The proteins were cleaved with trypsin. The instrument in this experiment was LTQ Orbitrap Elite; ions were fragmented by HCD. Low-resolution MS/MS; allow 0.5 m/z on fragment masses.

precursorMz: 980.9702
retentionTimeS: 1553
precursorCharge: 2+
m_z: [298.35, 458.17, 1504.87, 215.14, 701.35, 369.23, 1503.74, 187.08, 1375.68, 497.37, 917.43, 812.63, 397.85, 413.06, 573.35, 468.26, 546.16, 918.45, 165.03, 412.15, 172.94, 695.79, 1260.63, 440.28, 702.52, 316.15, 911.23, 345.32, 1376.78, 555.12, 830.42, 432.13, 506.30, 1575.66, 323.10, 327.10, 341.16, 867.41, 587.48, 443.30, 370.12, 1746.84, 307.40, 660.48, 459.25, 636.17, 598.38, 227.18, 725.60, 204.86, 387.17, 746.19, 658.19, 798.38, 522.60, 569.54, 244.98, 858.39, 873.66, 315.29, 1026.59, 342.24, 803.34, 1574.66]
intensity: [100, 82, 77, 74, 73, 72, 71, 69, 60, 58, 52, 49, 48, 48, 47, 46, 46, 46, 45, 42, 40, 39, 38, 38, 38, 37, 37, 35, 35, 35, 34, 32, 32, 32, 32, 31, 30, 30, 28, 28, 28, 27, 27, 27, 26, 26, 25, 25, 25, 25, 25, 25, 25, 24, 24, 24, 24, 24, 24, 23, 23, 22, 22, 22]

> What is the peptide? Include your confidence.
- TLTAAGADDEVSEKPEAAVS [99%]

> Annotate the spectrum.
573.35 is y6; 830.42 is y8; 917.43 is y9; 1260.63 is y12; 1375.68 is y13; 1503.74 is y15; 1574.66 is y16; 1746.84 is y18; 215.14 is b2; 316.15 is b3; 387.17 is b4; 458.17 is b5; 369.23 is b4-H2O; 440.28 is b5-H2O; 497.37 is b6-H2O; 798.38 is b9-H2O; 1026.59 is b11-H2O; 187.08 is a2; 701.35 is y7 or b8; 459.25 is b5 iso1; 1376.78 is y13 iso1; 1504.87 is y15 iso1

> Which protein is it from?
HTH cro/C1-type domain-containing protein (DVU_2836, Q727L9, Nitratidesulfovibrio vulgaris), residues 129 to 148.

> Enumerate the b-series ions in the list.
b2, b3, b4 and b5.